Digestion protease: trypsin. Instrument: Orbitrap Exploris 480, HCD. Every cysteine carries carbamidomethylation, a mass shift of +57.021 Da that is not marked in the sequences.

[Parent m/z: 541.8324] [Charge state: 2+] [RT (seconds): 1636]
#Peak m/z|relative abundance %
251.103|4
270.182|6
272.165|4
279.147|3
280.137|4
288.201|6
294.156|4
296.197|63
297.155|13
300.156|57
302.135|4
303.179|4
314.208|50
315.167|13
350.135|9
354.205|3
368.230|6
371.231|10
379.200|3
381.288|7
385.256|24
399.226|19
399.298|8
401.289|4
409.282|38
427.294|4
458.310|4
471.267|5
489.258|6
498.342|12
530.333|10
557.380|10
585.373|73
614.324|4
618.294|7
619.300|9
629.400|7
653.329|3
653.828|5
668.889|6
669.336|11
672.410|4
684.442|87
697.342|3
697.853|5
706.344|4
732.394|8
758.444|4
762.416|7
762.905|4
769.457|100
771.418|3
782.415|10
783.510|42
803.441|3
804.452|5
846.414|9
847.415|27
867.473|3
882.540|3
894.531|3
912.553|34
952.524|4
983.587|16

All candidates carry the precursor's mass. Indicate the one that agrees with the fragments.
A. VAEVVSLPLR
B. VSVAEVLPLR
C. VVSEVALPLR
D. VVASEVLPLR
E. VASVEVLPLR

Option A, VAEVVSLPLR.

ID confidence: 0.99
What each peak is: y6 = 684.442, y5 = 585.373, b3 = 300.156, y7 = 783.510, y8 = 912.553, y3 = 385.256, b4 = 399.226, y9 = 983.587, y4 = 498.342, a4 = 371.231, y2 = 288.201, y3-NH3 = 368.230
Probable co-eluting peptide: VGHPSDVVKVGDDVEVEILR (4+), giving b3 = 294.156, y3 = 401.289, y4 = 530.333, y5 = 629.400, y6 = 758.444